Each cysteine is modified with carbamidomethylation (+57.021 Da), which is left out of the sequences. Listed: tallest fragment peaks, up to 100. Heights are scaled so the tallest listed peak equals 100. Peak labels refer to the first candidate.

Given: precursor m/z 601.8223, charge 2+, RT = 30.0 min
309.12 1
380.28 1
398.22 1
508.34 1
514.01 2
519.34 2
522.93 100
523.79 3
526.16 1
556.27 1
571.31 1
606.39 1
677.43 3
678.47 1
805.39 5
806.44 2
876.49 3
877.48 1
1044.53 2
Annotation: {"y11^2+": 522.93, "y8": 805.39, "y9": 876.49, "y7": 677.43, "y11-H2O^2+": 514.01, "y5": 519.34, "y8 iso1": 806.44, "y7 iso1": 678.47, "b5": 398.22, "b4-H2O": 309.12, "y9 iso1": 877.48}
Best hit: SAPAAQASSVVSK (confidence 0.99)
Formula: C50H87N15O19
Mass error: -0.2 ppm
Share of listed intensity explained: 91%
Backbone bonds with an ion: 5 of 12
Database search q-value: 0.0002
Taxon: Trypanosoma cruzi
Neutral mass: 1201.630 Da
Residues the ladder does not order: S1-A2, P3-A4, A7-S8, S9-K13

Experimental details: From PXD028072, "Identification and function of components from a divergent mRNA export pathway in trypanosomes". The sample is from Trypanosoma cruzi Dm28c. Experimental condition: strain: Dm28c; genotype: wild type. The digest was prepared with trypsin. Run on LTQ Orbitrap XL ETD. The fragment scans are low resolution (about ±0.5 m/z).